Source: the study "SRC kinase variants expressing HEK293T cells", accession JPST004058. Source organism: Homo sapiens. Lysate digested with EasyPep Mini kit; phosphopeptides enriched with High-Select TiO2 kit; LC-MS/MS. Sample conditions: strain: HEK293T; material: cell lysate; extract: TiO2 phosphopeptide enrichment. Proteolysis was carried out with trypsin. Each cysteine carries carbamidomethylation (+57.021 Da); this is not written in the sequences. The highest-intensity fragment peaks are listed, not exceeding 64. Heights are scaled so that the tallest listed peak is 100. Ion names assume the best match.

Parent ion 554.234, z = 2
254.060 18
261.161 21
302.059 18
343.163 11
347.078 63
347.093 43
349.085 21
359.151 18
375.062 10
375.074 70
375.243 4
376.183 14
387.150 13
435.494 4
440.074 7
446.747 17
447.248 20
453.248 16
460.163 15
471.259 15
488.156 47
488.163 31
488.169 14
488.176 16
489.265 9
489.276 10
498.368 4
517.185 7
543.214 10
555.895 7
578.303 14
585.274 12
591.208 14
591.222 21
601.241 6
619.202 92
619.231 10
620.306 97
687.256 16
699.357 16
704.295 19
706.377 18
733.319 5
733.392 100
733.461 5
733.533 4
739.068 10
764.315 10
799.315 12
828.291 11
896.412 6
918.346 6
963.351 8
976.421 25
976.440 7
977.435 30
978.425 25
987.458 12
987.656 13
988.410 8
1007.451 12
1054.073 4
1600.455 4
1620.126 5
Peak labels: 343.163: internal LDN, 375.074: b2, 376.183: y3, 460.163: a3, 471.259: y4-H2O, 488.163: b3, 489.265: y4, 591.208: a4, 601.241: internal Y(+79.97)LML, 619.202: b4, 620.306: y5, 733.392: y6, 976.421: y7
Proposed peptide: MY(+79.97)LMLDNK
ID confidence: 99%
From protein: Signal transducer and activator of transcription 1-alpha/beta (STAT1, P42224)
Location: 202-209
Order taken from the database: D6-K8